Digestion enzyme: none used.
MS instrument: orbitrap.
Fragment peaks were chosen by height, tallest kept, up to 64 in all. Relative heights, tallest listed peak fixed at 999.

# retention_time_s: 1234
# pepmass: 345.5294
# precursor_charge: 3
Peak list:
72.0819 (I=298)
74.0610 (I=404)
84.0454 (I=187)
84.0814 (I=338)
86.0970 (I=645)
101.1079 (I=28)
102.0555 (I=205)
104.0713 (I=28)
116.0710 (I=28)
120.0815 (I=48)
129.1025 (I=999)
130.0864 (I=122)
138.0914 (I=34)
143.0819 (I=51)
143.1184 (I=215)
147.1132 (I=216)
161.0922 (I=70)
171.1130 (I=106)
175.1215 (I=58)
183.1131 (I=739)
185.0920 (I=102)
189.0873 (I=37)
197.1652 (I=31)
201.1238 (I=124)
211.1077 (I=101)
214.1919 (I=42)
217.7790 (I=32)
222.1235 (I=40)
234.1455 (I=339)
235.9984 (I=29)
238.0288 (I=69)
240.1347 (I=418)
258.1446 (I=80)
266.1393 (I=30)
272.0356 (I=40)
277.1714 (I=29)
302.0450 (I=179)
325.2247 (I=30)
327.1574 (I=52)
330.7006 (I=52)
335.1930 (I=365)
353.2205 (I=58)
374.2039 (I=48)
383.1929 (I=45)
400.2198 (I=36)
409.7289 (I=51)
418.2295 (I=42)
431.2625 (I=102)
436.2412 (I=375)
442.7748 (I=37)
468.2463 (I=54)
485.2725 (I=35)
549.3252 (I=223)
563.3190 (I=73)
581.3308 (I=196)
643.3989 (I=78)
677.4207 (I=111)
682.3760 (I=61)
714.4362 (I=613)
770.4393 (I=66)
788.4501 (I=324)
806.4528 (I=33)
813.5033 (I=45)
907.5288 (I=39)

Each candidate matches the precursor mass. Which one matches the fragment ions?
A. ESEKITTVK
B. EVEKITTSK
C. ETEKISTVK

B. Tally of matched b and y ions: 2 for A, 7 for B and 2 for C.

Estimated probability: 0.99
Peak identities: y1 at 147.1132 | y1^2 at 74.0610 | y2 at 234.1455 | y3 at 335.1930 | y4 at 436.2412 | y5 at 549.3252 | y6 at 677.4207 | y1-H2O at 129.1025 | y1-NH3 at 130.0864 | y4-H2O at 418.2295 | y6-NH3^2 at 330.7006 | y7-H2O at 788.4501 | b2-H2O at 211.1077 | b4-H2O at 468.2463 | b5-H2O at 581.3308 | b6-H2O at 682.3760 | a1 at 102.0555 | a2 at 201.1238 | int. TS-CO at 161.0922 | int. TS at 189.0873 | int. EK-H2O at 240.1347 | int. EK at 258.1446 | imm(V) at 72.0819 | imm(E-H2O) at 84.0454 | imm(K-NH3) at 84.0814 | imm(L/I) at 86.0970 | imm(K) at 101.1079